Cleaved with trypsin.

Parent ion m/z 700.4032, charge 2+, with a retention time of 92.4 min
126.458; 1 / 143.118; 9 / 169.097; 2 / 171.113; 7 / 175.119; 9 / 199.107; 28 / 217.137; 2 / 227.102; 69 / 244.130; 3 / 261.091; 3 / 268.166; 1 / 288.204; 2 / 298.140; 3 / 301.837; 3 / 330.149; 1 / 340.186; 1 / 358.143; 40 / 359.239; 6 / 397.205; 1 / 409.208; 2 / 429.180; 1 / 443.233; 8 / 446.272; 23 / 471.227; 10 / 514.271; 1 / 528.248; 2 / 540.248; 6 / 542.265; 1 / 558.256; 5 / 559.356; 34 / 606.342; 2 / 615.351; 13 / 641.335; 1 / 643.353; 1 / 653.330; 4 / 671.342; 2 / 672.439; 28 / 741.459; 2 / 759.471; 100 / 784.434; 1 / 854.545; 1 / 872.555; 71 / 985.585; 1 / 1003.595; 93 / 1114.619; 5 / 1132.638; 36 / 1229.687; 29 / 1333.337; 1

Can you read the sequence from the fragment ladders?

With a charge of 2+, the precursor at m/z 700.4032 amounts to 1398.792 Da as a neutral molecule.

From the C-terminus, the y series, with water plus one proton (19.018) as its origin:
y1 175.119: +156.101 = R
y2 288.204: +113.085 = L/I
y3 359.239: +71.035 = A
y4 446.272: +87.033 = S
y5 559.356: +113.084 = L/I
y6 672.439: +113.083 = L/I
y7 759.471: +87.032 = S
y8 872.555: +113.084 = L/I
y9 1003.595: +131.040 = M
y10 1132.638: +129.043 = E
y11 1229.687: +97.049 = P
How far from the last y ion to MH+? 170.11 = tentatively A + V, or G + L/I, order unknown

Beginning at a proton (1.007), read the b ions from the N-terminus:
b2 171.113: +170.106 = tentatively A + V, or G + L/I, order unknown
b3 268.166: +97.053 = P
b4 397.205: +129.039 = E
b5 528.248: +131.043 = M
b6 641.335: +113.087 = L/I

From these steps alone: <170.106>PEMLSLLSALR. L = Leu or Ile.

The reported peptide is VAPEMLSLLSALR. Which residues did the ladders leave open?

170.106 Da is VA, whose residues add up to 170.106.
Whole peptide: calculated 1398.790 Da, measured 1398.792.

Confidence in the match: 99%
Annotated peaks:
* 759.471 = y7
* 1003.595 = y9
* 872.555 = y8
* 227.102 = int(PE)
* 358.143 = int(PEM)
* 1132.638 = y10
* 559.356 = y5
* 1229.687 = y11
* 672.439 = y6
* 199.107 = int(PE-28)
* 446.272 = y4
* 615.351 = y11^2+
* 471.227 = int(PEML)
* 143.118 = a2
* 175.119 = y1
* 171.113 = b2
* 359.239 = y3
* 558.256 = int(PEMLS)
* 1114.619 = y10-18
* 298.140 = int(APE)
* 261.091 = int(EM)
* 606.342 = y11-18^2+
* 169.097 = int(AP)
* 288.204 = y2
* 741.459 = y7-18
* 528.248 = b5
* 671.342 = int(PEMLSL)
* 854.545 = y8-18
* 641.335 = b6
* 985.585 = y9-18
* 429.180 = int(APEM)
* 397.205 = b4
* 268.166 = b3